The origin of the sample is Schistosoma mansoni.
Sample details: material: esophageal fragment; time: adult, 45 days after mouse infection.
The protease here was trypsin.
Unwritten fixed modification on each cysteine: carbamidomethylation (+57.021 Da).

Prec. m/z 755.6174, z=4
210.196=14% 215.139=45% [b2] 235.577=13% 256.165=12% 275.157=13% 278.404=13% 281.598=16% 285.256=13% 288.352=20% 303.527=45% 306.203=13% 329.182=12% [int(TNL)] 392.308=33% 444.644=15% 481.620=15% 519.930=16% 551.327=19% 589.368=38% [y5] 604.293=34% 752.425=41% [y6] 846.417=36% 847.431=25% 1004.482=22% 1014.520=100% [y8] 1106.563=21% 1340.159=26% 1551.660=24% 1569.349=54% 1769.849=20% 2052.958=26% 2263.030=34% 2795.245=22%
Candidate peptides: {"TLSSSAQTNLEIDSLCDGIDFYTVITR": 0.60}
Neutral mass: 3018.440 Da